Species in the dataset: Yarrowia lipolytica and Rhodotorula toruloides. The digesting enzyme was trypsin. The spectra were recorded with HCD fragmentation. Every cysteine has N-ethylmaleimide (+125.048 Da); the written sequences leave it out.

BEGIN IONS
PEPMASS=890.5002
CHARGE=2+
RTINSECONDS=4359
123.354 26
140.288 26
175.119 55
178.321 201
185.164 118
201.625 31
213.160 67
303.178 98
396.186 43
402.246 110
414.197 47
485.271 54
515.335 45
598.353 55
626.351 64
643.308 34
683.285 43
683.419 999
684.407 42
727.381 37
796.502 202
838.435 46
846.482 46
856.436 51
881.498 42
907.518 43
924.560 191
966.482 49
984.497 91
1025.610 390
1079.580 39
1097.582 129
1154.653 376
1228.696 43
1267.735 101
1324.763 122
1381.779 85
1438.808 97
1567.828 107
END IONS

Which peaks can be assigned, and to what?
175.119,y1 +R
303.178,y2 +Q
402.246,y3 +V
515.335,y4 +L
683.419,y6 +PA
796.502,y7 +I
924.560,y8 +Q
1025.610,y9 +T
1154.653,y10 +E
1267.735,y11 +L
1324.763,y12 +G
1381.779,y13 +G
1438.808,y14 +G
1567.828,y15 +E
213.160,b2 +VL
626.351,b7
856.436,b9 +ET
984.497,b10 +Q
1097.582,b11 +I
838.435,b9-H2O
966.482,b10-H2O
1079.580,b11-H2O
185.164,a2
598.353,a7
881.498,precursor-H2O 2+

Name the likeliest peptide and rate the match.
VLEGGGLETQIPALVQR
Est. probability: 99%

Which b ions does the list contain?
b2, b7, b9, b10 and b11.

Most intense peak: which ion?
The ion at m/z 683.419 is y6, corresponding to the last 6 residues (PALVQR), charge 1+.

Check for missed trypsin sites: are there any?
None present.

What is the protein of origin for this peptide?
RHTO0S33e00408g1_1 (RHTO0S_33e00408g, A0A061BRU9, Rhodotorula toruloides), residues 498 to 514; it is shared, with other genes numbering 2.